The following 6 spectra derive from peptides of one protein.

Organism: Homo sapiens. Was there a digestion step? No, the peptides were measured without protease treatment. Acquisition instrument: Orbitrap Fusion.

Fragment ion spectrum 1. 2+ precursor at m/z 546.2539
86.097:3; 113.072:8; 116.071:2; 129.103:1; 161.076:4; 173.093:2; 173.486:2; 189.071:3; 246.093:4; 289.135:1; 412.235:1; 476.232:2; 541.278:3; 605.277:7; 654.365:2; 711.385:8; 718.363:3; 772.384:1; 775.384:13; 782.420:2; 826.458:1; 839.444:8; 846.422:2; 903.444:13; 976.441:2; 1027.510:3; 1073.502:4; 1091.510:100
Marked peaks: 86.10 (imm(L/I)), 116.07 (y1), 161.08 (a2), 173.09 (y2), 189.07 (b2), 246.09 (b3), 412.24 (y4-CH4SO), 476.23 (y4), 541.28 (y5-CH4SO), 605.28 (y5), 654.37 (y6-CH4SO), 711.39 (y7-CH4SO), 718.36 (y6), 772.38 (b8), 775.38 (y7), 782.42 (y8-CH4SO), 839.44 (y9-CH4SO), 846.42 (y8), 903.44 (y9), 976.44 (b10), 1091.51 (precursor)
Best match: GMGAGLERM[Oxidation]GP
Confidence: 99%
Alternative assignments: none in contention

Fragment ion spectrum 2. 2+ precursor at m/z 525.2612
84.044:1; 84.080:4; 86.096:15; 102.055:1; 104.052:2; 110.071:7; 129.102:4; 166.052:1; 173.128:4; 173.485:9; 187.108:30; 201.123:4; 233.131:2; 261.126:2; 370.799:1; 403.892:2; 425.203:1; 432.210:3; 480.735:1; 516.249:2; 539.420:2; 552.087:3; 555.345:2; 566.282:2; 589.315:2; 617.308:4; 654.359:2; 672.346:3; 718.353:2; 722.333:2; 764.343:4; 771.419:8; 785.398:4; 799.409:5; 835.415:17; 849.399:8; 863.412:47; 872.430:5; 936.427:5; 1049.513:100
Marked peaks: 84.04 (imm(E-H2O)), 86.10 (imm(L/I)), 102.06 (imm(E)), 104.05 (imm(M)), 173.13 (a2), 187.11 (y2), 201.12 (b2), 425.20 (y7^2+), 432.21 (b7^2+), 480.74 (b8^2+), 516.25 (precursor-H2O^2+), 589.32 (y5), 617.31 (b5), 654.36 (y6-CH4SO), 718.35 (y6), 764.34 (b6), 785.40 (y7-CH4SO), 799.41 (b7-CH4SO), 835.42 (a7), 849.40 (y7), 863.41 (b7), 872.43 (y8-CH4SO), 936.43 (y8), 1049.51 (precursor)
Best match: LSMERM[Oxidation]VPA
Confidence: 99%
Alternative assignments: none in contention

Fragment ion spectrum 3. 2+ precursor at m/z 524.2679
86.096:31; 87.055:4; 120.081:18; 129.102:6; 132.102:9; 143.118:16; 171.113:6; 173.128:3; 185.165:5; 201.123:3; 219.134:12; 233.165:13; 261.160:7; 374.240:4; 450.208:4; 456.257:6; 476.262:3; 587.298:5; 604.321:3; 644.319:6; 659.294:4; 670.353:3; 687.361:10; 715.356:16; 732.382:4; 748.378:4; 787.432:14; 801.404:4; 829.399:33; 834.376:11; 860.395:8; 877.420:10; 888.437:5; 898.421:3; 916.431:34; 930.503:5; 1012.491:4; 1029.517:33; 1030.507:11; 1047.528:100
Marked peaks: 86.10 (imm(L/I)), 87.06 (imm(N)), 132.10 (y1), 143.12 (a2), 171.11 (b2), 201.12 (y2-H2O), 219.13 (y2), 450.21 (b9-NH3^2+), 456.26 (b4), 587.30 (b5), 644.32 (b6), 687.36 (a7), 715.36 (b7), 748.38 (y7), 801.40 (a8), 829.40 (b8), 860.40 (y8-NH3), 877.42 (y8), 888.44 (a9), 898.42 (b9-H2O), 916.43 (b9), 1047.53 (precursor)
Best match: GLERMGANSL
Confidence: 99%
Alternative assignments: none in contention

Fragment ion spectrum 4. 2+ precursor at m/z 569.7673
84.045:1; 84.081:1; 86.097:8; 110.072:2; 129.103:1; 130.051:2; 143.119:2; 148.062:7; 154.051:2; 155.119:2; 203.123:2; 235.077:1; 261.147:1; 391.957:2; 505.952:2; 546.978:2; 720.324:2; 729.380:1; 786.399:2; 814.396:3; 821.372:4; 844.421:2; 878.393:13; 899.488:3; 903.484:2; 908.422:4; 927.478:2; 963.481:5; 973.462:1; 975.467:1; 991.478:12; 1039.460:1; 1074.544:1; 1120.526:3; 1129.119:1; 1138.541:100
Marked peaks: 84.05 (imm(E-H2O)), 86.10 (imm(L/I)), 130.05 (y1-H2O), 148.06 (y1), 203.12 (a2), 261.15 (y2), 720.32 (b6), 814.40 (b8-CH4SO), 821.37 (b7), 844.42 (y8-CH4SO), 878.39 (b8), 908.42 (y8), 927.48 (b9-CH4SO), 963.48 (a9), 973.46 (b9-H2O), 975.47 (y9-CH4SO), 991.48 (b9), 1039.46 (y9)
Best match: VMDRM[Oxidation]ATGLE
Confidence: 95%
Alternative assignments: none in contention

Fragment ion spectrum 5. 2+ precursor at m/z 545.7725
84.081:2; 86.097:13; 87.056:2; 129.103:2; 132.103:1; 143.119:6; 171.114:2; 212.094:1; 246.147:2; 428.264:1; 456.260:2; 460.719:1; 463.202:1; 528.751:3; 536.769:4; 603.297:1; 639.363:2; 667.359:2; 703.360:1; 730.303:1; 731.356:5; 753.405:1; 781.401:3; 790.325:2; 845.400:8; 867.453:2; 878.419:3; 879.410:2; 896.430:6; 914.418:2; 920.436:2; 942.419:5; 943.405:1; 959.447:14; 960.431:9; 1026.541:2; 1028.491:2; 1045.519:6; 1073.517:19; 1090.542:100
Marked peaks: 86.10 (imm(L/I)), 87.06 (imm(N)), 132.10 (y1), 143.12 (a2), 171.11 (b2), 246.15 (y2), 428.26 (a4), 456.26 (b4), 460.72 (y8^2+), 536.77 (precursor-H2O^2+), 603.30 (b5), 667.36 (b7-CH4SO), 703.36 (a7), 731.36 (b7), 781.40 (b8-CH4SO), 845.40 (b8), 920.44 (y8), 942.42 (b9-NH3), 959.45 (b9), 1090.54 (precursor)
Best match: GLERM[Oxidation]GANNL
Confidence: 99%
Alternative assignments: none in contention

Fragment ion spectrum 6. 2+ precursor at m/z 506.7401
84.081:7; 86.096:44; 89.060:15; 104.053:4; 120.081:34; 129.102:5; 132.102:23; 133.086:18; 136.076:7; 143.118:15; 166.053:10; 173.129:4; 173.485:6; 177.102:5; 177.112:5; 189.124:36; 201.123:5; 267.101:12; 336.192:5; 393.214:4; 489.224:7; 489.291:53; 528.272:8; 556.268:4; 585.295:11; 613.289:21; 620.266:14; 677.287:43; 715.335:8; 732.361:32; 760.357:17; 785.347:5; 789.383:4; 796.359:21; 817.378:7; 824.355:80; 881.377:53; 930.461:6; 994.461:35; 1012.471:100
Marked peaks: 86.10 (imm(L/I)), 104.05 (imm(M)), 120.08 (imm(F)), 132.10 (y1), 189.12 (y2), 336.19 (y3), 393.21 (y4), 489.22 (b5), 556.27 (b6-CH4SO), 613.29 (b7-CH4SO), 620.27 (b6), 677.29 (b7), 760.36 (b8-CH4SO), 796.36 (a8), 817.38 (b9-CH4SO), 824.36 (b8), 881.38 (b9), 1012.47 (precursor)
Best match: RM[Oxidation]GAGMGFGL
Confidence: 95%
Alternative assignments: none in contention

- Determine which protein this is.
  Heterogeneous nuclear ribonucleoprotein M (HNRNPM, P52272).

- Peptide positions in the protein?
  RMGAGMGFGL (485-494), LSMERMVPA (527-535), GMGAGLERMGP (536-546), VMDRMATGLE (547-556), GLERMGANNL (554-563), GLERMGANSL (567-576).

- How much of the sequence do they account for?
  covered=57; length=730 residues; coverage=8%